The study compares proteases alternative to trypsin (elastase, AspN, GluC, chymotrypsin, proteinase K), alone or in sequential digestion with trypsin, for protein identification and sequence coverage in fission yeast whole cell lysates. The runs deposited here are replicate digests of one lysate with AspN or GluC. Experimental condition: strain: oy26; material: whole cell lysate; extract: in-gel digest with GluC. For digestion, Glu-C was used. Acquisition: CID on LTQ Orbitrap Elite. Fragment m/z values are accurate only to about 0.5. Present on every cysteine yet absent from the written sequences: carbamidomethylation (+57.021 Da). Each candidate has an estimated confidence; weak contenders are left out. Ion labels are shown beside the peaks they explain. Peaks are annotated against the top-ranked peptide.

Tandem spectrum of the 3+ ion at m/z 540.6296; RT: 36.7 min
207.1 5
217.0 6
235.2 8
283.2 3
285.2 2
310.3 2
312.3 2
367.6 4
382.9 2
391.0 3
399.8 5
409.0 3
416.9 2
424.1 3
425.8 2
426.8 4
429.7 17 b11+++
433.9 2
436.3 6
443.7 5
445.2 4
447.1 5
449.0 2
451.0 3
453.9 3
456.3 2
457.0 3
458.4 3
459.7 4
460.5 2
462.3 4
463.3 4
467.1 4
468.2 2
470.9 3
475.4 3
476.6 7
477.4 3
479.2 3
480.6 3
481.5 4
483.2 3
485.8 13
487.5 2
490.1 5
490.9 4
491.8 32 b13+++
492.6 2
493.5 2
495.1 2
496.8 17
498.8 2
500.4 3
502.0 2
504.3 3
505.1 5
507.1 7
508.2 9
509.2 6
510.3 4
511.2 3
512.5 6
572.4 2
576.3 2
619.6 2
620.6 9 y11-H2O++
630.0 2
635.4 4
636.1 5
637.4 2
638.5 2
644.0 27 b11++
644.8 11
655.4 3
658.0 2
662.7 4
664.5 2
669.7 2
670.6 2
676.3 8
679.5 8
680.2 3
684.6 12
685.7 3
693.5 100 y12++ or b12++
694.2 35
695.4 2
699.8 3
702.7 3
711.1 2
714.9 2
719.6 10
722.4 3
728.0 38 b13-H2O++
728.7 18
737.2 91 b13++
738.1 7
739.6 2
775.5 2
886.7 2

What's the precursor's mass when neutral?
Evaluating 3 × (m/z − 1.00728) gives 1618.867 Da.

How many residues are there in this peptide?
It has 14 residues.

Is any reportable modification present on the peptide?
No modifications to list.

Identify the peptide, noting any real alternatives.
1. AYKKKDALRPDVSE, probability 99%